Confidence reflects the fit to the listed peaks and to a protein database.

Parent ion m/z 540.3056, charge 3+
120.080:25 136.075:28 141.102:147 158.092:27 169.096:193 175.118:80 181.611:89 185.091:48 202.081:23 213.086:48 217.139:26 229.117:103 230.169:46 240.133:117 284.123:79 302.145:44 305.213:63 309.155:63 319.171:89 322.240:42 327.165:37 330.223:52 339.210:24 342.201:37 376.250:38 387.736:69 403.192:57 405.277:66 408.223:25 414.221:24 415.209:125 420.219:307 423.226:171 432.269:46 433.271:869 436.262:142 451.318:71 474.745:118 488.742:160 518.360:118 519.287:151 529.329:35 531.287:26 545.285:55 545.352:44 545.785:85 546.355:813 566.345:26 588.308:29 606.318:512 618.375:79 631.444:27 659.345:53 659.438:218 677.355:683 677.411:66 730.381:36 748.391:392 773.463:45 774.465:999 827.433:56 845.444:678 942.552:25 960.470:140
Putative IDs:
#1 [TMTpro]-QILDPAASVTGSR: 0.99
Matched intensity: 82%
Bonds covered: 11 of 12
Protein match: Proliferation marker protein Ki-67 (MKI67, P46013)
Residues: 2531-2543
Organism: Homo sapiens
Measured neutral mass: 1617.895 Da
Stretches of unproven order: G11-S12
Peak annotations: int. PA-CO (141.102); y1-NH3 (158.092); int. PA (169.096); y1 (175.118); int. DP-CO (185.091); int. DP (213.086); int. LD (229.117); int. PAA (240.133); int. DPA (284.123); y3-NH3 (302.145); cleaved tag (305.213); y3 (319.171); int. PAAS (327.165); int. ILD (342.201); y4-NH3 (403.192); a1 (405.277); y9-H2O++ (414.221); y4 (420.219); y9++ (423.226); b1 (433.271); a2 (518.360); y5 (519.287); b2-NH3 (529.329); b2 (546.355); y6-H2O (588.308); y6 (606.318); a3 (631.444); y7-H2O (659.345); b3 (659.438); y7 (677.355); y8-H2O (730.381); y8 (748.391); b4 (774.465); y9-H2O (827.433); y9 (845.444); b6 (942.552); y10 (960.470)

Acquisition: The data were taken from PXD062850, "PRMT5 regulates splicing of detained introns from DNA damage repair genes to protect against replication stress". Species sampled: Homo sapiens. The study asks why Merkel cell carcinoma cells are sensitive to PRMT5 inhibition. Cells were treated with a PRMT5 inhibitor for 4, 8 or 12 days and profiled by multiplexed TMT proteomics, alongside CRISPR screening and transcriptome analysis of detained intron splicing. Conditions of this sample: material: Merkel cell carcinoma cells. Enzymatic digestion was performed using trypsin. Instrument and fragmentation method: Orbitrap Eclipse, HCD.